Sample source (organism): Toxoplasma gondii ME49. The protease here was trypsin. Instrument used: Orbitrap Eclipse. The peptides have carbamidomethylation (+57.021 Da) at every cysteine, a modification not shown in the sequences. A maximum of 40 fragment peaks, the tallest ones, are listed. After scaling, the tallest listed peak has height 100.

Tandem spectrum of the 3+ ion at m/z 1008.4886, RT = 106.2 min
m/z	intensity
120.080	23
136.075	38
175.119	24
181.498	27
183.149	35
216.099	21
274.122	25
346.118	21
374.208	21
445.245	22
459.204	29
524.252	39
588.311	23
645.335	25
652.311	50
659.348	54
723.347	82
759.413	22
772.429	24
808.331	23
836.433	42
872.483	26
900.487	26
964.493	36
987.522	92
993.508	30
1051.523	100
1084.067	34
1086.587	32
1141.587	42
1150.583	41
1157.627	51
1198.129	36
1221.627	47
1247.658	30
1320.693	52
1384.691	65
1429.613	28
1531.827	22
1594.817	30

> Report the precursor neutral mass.
3022.444 Da, found by subtracting 1.00728 from the m/z and multiplying the difference by 3.

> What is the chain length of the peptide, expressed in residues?
The peptide has 27 residues.

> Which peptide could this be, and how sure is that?
ICNAYDASYGVTNPIYAVSQLAQTTM[+15.9949]R
Probability correct: 99%

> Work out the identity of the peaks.
Y immonium (136.075), y1 (175.119), TN internal (216.099), b2 (274.122), CNA internal (346.118), PIY internal (374.208), PIYA internal (445.245), b4 (459.204), y4 (524.252), y5-CH4SO (588.311), y5 (652.311), y6-CH4SO (659.348), y6 (723.347), y7-CH4SO (772.429), b7 (808.331), y7 (836.433), y8-CH4SO (900.487), y8 (964.493), y9-CH4SO (987.522), y9 (1051.523), y10-CH4SO (1086.587), y10 (1150.583), y11-CH4SO (1157.627), y11 (1221.627), y12-CH4SO (1320.693), y12 (1384.691), b13 (1429.613), y14 (1594.817)

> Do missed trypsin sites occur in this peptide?
It has none.

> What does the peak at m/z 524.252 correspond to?
That peak, m/z 524.252, is y4: the last 4 residues (TTMR), charge 1+.

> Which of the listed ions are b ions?
b2, b4, b7 and b13.

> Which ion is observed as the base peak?
That peak, m/z 1051.523, is y9: the last 9 residues (SQLAQTTMR), charge 1+.